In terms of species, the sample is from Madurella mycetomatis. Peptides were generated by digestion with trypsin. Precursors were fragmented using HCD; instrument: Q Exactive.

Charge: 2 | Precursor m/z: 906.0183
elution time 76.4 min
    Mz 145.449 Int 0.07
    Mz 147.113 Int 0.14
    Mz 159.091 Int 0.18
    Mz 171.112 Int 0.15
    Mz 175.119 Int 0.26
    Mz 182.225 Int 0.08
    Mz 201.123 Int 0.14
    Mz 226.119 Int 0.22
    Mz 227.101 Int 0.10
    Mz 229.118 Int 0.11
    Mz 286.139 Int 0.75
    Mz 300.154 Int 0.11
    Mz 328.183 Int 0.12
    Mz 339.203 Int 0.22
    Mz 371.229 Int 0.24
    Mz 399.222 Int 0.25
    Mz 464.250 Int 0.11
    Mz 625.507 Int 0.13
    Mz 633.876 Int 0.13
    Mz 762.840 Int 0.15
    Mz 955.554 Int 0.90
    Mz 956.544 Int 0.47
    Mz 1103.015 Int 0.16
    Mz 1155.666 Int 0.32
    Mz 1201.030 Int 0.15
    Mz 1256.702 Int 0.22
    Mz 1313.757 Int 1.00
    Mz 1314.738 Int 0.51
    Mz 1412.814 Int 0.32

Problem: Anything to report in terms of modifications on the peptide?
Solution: Negative.

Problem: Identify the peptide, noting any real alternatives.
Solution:
1. VADLVGTSLPQLVTLER	0.99

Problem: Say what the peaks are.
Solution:
m/z 171.112: b2
m/z 175.119: y1
m/z 201.123: int SL
m/z 226.119: int PQ
m/z 229.118: int DL
m/z 286.139: b3
m/z 300.154: int ADL
m/z 339.203: int LPQ
m/z 371.229: a4
m/z 399.222: b4
m/z 955.554: y8
m/z 1155.666: y10
m/z 1412.814: y13

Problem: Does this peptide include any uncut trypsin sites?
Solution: No.

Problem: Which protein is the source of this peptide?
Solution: Developmental regulator flbA (MMYC01_208962, A0A175VRL4), residues 327 to 343.